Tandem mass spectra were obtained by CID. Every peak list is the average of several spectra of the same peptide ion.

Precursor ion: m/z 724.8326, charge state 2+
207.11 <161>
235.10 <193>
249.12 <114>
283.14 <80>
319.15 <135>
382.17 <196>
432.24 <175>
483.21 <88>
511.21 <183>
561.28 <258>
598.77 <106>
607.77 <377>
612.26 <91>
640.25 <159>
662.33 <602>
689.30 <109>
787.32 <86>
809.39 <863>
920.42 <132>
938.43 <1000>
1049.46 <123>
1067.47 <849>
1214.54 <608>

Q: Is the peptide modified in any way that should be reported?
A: The answer is no.

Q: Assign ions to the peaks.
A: 319.15 = y3, 432.24 = y4, 561.28 = y5, 662.33 = y6, 809.39 = y7, 938.43 = y8, 1067.47 = y9, 1214.54 = y10, 607.77 = y10++, 689.30 = y11++, 235.10 = b2, 382.17 = b3, 511.21 = b4, 640.25 = b5, 787.32 = b6, 920.42 = y8-H2O, 1049.46 = y9-H2O, 598.77 = y10-H2O++, 207.11 = a2, 483.21 = a4, 612.26 = a5, 249.12 = internal FT

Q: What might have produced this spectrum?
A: AYFEEFTELDGK [confident]

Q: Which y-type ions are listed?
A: y3, y4, y5, y6, y7, y8, y9, y10 and y11.